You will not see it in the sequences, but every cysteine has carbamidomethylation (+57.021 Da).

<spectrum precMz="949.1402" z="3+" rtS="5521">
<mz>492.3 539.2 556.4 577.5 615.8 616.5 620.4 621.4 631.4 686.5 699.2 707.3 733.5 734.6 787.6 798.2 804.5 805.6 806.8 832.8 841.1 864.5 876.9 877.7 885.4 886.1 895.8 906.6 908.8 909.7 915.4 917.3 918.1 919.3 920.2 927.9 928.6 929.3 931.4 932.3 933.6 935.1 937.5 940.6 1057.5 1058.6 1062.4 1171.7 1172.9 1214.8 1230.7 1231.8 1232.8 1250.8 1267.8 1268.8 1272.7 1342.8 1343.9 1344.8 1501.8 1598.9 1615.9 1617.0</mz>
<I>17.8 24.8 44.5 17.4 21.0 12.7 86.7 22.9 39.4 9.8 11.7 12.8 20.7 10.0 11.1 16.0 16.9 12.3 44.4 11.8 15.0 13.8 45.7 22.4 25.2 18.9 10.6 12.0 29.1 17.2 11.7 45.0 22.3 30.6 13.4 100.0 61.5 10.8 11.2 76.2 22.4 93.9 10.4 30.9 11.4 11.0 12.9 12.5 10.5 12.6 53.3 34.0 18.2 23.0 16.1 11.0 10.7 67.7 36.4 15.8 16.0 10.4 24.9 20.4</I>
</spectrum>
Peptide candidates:
  [Carbamyl]-NVGDTRVGDTITSAANPAEEALPGYRK | less likely
Assignments:
| m/z | ion |
|---|---|
| 620.4 | y5+ |
| 733.5 | y6+ |
| 804.5 | y7+ |
| 1062.4 | y9+ |
| 1230.7 | y11+ |
| 787.6 | y15++ |
| 806.8 | y23+++ |
| 686.5 | b6+ |
| 1171.7 | b11+ |
| 1272.7 | b12+ |
| 1501.8 | b15+ |
| 1615.9 | b16+ |
| 621.4 | y5+ isotope |
| 734.6 | y6+ isotope |
| 1172.9 | b11+ isotope |
| 1231.8 | y11+ isotope |
| 1617.0 | b16+ isotope |

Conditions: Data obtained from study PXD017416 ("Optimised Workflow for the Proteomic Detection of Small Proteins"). The sample derives from Bacillus subtilis subsp. subtilis str. 168. Recorded for this sample: strain: 168 trp+; material: cells; extract: Lys-C digest; method: LTQ Orbitrap Elite, CID. MS/MS fragmentation: CID. Fragment masses are of low resolution, good to about 0.5 m/z.